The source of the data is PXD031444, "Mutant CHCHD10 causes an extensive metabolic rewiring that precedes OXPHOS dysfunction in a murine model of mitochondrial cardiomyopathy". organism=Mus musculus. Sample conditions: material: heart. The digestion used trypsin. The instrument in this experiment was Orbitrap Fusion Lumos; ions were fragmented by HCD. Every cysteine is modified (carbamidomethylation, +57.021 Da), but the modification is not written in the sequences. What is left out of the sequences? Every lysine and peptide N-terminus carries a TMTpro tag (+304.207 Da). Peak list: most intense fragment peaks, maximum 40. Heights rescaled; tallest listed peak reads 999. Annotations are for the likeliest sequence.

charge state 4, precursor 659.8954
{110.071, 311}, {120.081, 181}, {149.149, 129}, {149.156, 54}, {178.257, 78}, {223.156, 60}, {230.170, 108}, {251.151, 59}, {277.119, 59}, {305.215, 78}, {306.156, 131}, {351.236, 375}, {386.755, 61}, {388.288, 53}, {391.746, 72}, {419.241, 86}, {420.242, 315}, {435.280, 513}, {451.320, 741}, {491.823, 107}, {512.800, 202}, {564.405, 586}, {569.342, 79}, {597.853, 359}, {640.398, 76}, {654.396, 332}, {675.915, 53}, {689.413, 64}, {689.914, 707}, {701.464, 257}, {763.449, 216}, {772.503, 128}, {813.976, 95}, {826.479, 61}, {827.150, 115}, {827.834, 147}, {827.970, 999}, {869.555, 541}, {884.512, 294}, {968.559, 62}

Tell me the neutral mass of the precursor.
M = (m/z − 1.00728) × 4 = 2635.552 Da.

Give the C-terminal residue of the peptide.
Residue: lysine (K).

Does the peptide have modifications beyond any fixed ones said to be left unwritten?
Yes, specifically deamidation on N1.

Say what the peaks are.
y_1 +K 451.320; y_2 +I 564.405; y_3 +H 701.464; y_3^2 351.236; y_4 +A 772.503; y_4^2 386.755; y_5 +P 869.555; y_5^2 435.280; y_6^2 +I 491.823; b_1 +N(+0.98) 420.242; b_4^2 +GKD 512.800; b_5^2 +L 569.342; b_6^2 +G 597.853; b_7^2 +L 654.396; b_8^2 +A 689.914; b_9^2 +F 763.449; b_10^2 +E 827.970; b_11^2 +I 884.512; b_13^2 +PA 968.559; int(HI-CO) 223.156; int(HI) 251.151; int(FE) 277.119; int(PAH) 306.156; int(IPAH) 419.241; imm H 110.071; imm F 120.081; tag ion 305.215

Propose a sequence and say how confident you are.
N(+0.98)GKDLGLAFEIPAHIK
Confidence: secure

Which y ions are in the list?
y1, y2, y3, y4, y5 and y6.

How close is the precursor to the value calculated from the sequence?
m/z (calc) = 659.8953; error = +0.2 ppm.